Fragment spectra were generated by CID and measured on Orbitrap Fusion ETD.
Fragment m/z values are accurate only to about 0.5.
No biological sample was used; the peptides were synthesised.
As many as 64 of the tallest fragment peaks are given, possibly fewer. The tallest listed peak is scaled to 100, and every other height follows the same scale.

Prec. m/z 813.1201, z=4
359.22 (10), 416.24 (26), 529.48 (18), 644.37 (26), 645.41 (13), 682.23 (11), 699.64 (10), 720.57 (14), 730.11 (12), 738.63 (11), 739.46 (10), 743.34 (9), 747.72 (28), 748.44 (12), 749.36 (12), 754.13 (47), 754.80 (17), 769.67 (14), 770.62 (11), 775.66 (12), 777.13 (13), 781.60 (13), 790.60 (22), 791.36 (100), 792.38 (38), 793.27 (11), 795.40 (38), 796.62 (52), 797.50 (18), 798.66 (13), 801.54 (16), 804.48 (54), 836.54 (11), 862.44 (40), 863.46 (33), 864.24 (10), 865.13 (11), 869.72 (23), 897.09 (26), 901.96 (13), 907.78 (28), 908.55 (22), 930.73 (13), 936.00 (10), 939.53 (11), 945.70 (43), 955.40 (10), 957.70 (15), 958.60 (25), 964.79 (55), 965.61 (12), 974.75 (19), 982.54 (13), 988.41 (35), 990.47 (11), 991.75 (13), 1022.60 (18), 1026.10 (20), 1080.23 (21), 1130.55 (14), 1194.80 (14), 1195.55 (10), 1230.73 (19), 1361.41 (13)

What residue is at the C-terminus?
R = arginine.

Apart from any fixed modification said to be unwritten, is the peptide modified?
None to report.

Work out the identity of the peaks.
359.22 (y(3)), 416.24 (y(4)), 644.37 (y(6)), 791.36 (y(7)), 862.44 (y(8)), 990.47 (y(9)), 743.34 (b(6)), 955.40 (b(8)), 865.13 (b(15)^2), 1022.60 (b(18)^2), 1130.55 (b(20)^2), 754.13 (b(20)^3), 1194.80 (b(21)^2), 796.62 (b(21)^3), 945.70 (b(25)^3), 988.41 (b(27)^3), 836.54 (b(14)^2 or y(23)^3), 964.79 (y(26)^3 or b(26)^3), 645.41 (y(6) M+1), 792.38 (y(7) M+1)

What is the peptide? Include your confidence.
{"EDIRDNVIHYDDEGGGEEDTQAFDIGALR": "99%"}

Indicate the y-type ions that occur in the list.
y3, y4, y6, y7, y8 and y9.